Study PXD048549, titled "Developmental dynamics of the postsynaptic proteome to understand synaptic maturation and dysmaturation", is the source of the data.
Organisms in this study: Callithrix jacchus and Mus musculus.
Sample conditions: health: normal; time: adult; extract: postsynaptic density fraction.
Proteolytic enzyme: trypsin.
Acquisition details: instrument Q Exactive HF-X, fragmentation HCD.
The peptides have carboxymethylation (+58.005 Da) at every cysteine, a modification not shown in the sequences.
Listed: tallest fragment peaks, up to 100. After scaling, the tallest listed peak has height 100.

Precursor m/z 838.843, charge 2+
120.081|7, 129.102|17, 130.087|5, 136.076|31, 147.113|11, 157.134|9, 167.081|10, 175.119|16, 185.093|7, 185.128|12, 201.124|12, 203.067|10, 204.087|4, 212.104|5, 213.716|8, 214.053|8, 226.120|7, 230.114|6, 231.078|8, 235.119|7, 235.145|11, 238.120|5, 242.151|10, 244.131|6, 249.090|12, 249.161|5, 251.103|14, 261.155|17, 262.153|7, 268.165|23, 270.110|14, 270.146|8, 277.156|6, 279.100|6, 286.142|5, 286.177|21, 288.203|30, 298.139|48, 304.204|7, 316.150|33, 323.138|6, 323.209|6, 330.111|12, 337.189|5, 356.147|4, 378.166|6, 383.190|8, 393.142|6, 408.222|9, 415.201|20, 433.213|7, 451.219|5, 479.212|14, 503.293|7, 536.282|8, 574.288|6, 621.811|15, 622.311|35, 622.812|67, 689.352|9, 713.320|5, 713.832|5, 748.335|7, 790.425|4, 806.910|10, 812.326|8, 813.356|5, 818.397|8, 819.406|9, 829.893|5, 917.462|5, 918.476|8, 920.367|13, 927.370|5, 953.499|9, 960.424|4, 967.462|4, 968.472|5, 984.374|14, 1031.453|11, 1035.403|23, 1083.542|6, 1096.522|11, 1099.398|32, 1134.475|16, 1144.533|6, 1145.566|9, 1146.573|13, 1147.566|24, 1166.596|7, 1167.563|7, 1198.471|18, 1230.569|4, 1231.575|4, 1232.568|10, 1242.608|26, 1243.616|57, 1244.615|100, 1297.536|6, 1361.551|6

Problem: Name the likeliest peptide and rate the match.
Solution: DSLYVDGDCTM[Oxidation]DIR - 0.99

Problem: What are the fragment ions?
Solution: {"y1 +R": 175.12, "y2 +I": 288.20, "y6": 812.33, "y8 +GD": 984.37, "y9 +D": 1099.40, "y10 +V": 1198.47, "b2 +DS": 203.07, "b3 +L": 316.15, "b4 +Y": 479.21, "y9-CH4SO": 1035.40, "y10-CH4SO": 1134.48, "y11-CH4SO": 1297.54, "b3-H2O": 298.14, "a4": 451.22, "internal YVD": 378.17, "Imm-Y": 136.08}
Apparently also in the isolation window: LATM[Oxidation]PPMVEGEGLASR [z=2] - b2 185.13, b3 286.18, b4 433.21, y5 503.29, y7 689.35, y8 818.40, y9 917.46, y11 1145.57, y12 1242.61